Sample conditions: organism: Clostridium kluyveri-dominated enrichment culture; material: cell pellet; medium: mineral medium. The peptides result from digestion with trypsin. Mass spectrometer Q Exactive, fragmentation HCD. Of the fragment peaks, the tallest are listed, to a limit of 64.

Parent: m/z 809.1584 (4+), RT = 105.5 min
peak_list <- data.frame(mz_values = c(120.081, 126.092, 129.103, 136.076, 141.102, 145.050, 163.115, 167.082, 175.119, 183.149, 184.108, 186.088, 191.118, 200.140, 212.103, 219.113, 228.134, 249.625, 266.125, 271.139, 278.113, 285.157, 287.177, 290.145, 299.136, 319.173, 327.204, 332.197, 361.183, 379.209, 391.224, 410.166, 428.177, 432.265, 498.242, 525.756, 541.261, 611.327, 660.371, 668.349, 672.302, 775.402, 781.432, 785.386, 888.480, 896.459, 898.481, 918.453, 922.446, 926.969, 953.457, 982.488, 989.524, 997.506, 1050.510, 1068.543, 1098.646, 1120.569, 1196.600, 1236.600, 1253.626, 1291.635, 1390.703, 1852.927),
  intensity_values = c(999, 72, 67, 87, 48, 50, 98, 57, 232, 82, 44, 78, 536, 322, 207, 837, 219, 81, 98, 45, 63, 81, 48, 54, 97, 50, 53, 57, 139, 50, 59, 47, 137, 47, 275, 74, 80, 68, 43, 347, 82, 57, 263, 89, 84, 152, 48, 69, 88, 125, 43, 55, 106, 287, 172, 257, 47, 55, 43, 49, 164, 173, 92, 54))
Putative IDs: {"FALPNSEIMIHQPLGGFQGQATDIGIHADR": "99%"}
Mods: none; Elemental formula: C143H221N41O43S; Theoretical neutral mass: 3232.6088 Da; Precursor error: -1.3 ppm; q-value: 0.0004; Neutral mass: 3232.604 Da; Order not fixed by the main ion series: F1-A2, P4-H11, Q12-F17, Q18-G19
Peak identities: 120.081 F immonium; 175.119 y1; 184.108 PN-CO internal; 186.088 QG internal; 191.118 a2; 212.103 PN internal; 219.113 b2; 228.134 LGG internal; 249.625 y4²⁺; 266.125 HQ internal; 290.145 y2; 299.136 PNS internal; 332.197 b3; 361.183 y3; 379.209 IHQ internal; 428.177 PNSE internal; 498.242 y4; 541.261 PNSEI internal; 611.327 y5; 668.349 y6; 672.302 PNSEIM internal; 781.432 y7; 896.459 y8; 918.453 b17-NH3²⁺; 926.969 b17²⁺; 982.488 b18-NH3²⁺; 997.506 y9; 1068.543 y10; 1196.600 y11; 1236.600 b11-NH3; 1253.626 b11; 1852.927 b17